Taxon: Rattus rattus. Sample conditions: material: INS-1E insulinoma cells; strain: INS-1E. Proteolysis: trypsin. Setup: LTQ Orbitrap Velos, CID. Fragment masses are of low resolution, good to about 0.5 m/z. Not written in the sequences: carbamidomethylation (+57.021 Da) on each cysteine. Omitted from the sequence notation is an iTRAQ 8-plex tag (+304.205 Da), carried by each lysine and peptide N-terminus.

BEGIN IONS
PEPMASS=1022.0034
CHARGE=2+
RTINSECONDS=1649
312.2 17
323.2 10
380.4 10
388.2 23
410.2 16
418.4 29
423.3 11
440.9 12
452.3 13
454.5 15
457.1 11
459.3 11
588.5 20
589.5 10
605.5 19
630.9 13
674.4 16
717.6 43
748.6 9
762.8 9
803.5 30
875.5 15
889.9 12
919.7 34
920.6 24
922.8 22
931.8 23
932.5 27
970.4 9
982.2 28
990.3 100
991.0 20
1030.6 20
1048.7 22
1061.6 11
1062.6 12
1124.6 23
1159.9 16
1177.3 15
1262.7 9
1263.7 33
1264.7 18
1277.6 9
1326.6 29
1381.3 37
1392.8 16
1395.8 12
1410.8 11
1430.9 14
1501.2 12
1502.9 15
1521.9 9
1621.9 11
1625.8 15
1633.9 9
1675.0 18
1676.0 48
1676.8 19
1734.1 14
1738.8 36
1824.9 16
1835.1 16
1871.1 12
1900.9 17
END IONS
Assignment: M[Oxidation]AENTQESDSVIATAR
Match probability: 0.90
Calculated monoisotopic mass: 2041.9893 Da
Bond coverage: 6 of 15
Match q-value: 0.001
Source protein: Protein FAM13B (Fam13b, A0A8I5ZRM9)
Observed mass: 2041.992 Da
Stretches of unproven order: A2-N4, T5-Q6, S8-D9, S10-I12, A13-R16
Peak identities: y4+ at 418.4, b1+ at 452.3, y7+ at 717.6, b4-H2O+ at 748.6, y9+ at 919.7, y9+ iso1 at 920.6, y10-H2O+ at 1030.6, y10+ at 1048.7, b7+ at 1124.6, y12+ at 1277.6, b9+ at 1326.6, b10-H2O+ at 1395.8, b12+ at 1625.8